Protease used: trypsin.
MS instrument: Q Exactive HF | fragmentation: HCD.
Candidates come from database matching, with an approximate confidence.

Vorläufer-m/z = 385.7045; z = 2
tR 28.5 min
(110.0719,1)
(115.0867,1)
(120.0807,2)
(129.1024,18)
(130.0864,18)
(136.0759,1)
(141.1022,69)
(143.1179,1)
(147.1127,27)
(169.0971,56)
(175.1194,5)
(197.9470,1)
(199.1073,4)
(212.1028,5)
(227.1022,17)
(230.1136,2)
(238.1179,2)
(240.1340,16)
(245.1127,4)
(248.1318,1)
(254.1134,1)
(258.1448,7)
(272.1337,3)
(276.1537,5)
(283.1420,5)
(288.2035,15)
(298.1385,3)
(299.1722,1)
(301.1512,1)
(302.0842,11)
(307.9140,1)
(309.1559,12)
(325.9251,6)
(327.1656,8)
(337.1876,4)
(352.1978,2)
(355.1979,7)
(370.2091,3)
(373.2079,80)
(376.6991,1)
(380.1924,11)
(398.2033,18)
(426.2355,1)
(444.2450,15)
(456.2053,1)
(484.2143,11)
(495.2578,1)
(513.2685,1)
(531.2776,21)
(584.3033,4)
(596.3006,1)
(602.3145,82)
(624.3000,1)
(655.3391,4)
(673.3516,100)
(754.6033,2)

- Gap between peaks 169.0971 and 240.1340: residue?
  Here the gap is 71.0369, a match for alanine (A) with its residue mass of 71.0371.

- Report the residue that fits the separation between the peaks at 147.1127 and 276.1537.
  Gap 129.0410: glutamate (E), residue mass 129.0426.

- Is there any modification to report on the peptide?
  No reportable modification.

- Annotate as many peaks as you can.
  147.1127 -> y1 | 276.1537 -> y2 | 373.2079 -> y3 | 444.2450 -> y4 | 531.2776 -> y5 | 602.3145 -> y6 | 673.3516 -> y7 | 169.0971 -> b2 | 240.1340 -> b3 | 327.1656 -> b4 | 398.2033 -> b5 | 495.2578 -> b6 | 624.3000 -> b7 | 129.1024 -> y1-18 | 130.0864 -> y1-17 | 258.1448 -> y2-18 | 355.1979 -> y3-18 | 426.2355 -> y4-18 | 513.2685 -> y5-18 | 584.3033 -> y6-18 | 655.3391 -> y7-18 | 309.1559 -> b4-18 | 380.1924 -> b5-18 | 141.1022 -> a2 | 299.1722 -> a4 | 370.2091 -> a5 | 596.3006 -> a7 | 376.6991 -> parent-18^2 | 199.1073 -> int(PE-28) | 212.1028 -> int(AAS-18) | 227.1022 -> int(PE) | 230.1136 -> int(AAS) | 298.1385 -> int(APE) | 301.1512 -> int(AASA)

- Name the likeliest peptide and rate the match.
  1. PAASAPEK [very strong, 99%]

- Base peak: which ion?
  For m/z 673.3516, the assignment is y7: the last 7 residues (AASAPEK), charge 1+.